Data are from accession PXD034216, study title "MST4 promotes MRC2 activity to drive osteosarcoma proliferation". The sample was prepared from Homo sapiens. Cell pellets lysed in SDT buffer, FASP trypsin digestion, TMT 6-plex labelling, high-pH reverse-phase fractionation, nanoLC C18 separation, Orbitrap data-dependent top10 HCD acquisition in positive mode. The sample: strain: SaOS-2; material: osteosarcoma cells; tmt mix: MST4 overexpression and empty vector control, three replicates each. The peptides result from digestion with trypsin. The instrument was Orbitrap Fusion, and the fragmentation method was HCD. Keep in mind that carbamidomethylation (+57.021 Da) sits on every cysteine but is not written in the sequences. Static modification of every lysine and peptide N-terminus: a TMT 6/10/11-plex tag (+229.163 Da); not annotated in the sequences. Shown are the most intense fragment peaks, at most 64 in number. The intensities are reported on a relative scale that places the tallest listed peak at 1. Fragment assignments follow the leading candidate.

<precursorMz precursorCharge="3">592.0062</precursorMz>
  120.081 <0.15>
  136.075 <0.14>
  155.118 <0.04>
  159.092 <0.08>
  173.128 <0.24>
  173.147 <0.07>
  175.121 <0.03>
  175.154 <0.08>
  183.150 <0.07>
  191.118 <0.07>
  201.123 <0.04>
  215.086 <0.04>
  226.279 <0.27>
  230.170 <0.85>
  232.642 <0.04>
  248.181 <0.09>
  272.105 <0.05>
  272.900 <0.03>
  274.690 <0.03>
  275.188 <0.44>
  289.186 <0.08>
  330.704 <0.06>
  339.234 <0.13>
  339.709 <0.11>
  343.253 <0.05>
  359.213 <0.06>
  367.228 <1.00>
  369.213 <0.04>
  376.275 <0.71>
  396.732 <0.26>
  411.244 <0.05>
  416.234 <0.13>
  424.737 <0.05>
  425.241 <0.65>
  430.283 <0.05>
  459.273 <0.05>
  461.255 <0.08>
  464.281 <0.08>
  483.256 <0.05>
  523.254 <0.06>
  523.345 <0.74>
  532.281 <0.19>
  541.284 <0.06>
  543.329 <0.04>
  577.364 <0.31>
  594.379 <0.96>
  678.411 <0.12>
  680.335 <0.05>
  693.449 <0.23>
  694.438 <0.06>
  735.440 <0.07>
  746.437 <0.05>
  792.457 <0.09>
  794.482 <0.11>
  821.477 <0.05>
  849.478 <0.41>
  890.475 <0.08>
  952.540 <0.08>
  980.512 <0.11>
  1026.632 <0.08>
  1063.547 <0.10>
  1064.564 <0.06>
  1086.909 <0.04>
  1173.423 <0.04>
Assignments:
120.08 → immonium F
173.13 → internal TV-CO
201.12 → internal TV
230.17 → tag ion
232.64 → b2 2+
289.19 → b3 2+
330.70 → b4-H2O 2+
339.23 → a1
339.71 → b4 2+
359.21 → b5-H2O 2+
367.23 → b1
369.21 → internal PLTG
376.28 → y1
396.73 → b6 2+
416.23 → b7-H2O 2+
425.24 → b7 2+
464.28 → b2
483.26 → internal PLTGGG
523.35 → y2
532.28 → b9-H2O 2+
541.28 → b9 2+
577.36 → b3
594.38 → y3
678.41 → b4
693.45 → y4
735.44 → b5
792.46 → b6
821.48 → a7
849.48 → b7
980.51 → b8
1063.55 → b9-H2O
Proposed sequence: HPLTGGGMTVAFK
Assignment confidence: very strong
Elemental formula: C75[13C]8H134N18[15N]2O20S
Calculated mass: 1773.0013 Da
Matched intensity: 76%
From protein: Squalene monooxygenase (SQLE, Q14534)
Residues: 414-426
Organism: Homo sapiens
Neutral mass: 1772.997 Da